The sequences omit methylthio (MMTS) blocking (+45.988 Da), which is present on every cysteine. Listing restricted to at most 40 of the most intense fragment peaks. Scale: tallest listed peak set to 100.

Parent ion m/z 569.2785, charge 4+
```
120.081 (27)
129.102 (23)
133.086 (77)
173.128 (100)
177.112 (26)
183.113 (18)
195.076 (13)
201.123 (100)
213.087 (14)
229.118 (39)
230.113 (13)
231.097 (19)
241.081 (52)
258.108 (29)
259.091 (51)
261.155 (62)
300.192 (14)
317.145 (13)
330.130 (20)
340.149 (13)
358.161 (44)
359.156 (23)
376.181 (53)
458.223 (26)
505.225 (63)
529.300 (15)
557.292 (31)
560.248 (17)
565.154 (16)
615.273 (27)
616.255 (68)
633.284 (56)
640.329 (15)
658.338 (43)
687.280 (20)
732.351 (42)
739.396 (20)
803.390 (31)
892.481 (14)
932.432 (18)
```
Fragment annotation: y3 +GGK 261.155 | y4 +N(deam) 376.181 | y5 +E 505.225 | y6 +Q 633.284 | y6²⁺ 317.145 | y7 +V 732.351 | y8 +A 803.390 | y9 +E 932.432 | b2 +TV 201.123 | b3 +V 300.192 | b5 +TQ 529.300 | b6 +E 658.338 | y1-H2O 129.102 | y4-NH3 359.156 | y6-H2O 615.273 | y6-NH3 616.255 | b2-H2O 183.113 | b6-H2O 640.329 | b7-H2O 739.396 | a2 173.128 | int(EV) 229.118 | int(TQ) 230.113 | int(EE-CO) 231.097 | int(EE-H2O) 241.081 | int(QE) 258.108 | int(EE) 259.091 | int(EEA) 330.130 | int(VEE-H2O) 340.149 | int(VEE) 358.161 | int(VTQE) 458.223
Candidate: TVVTQEVVEEVEEAVQEN(deam)GGK (near certain)
Modifications: deamidation on N18; Calculated mass: 2273.0911 Da; Precursor error: -2.7 ppm; Matched intensity: 81%; Bonds covered: 11 of 20; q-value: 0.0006; Species: Marchantia polymorpha; Residues whose order the peaks leave open: T1-V2, T4-Q5, V7-E12, G19-K21

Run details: Sample organism: Marchantia polymorpha. Enzymatic digestion was performed using trypsin. The peptide ions were fragmented by HCD; the mass spectrometer was Orbitrap Exploris 480.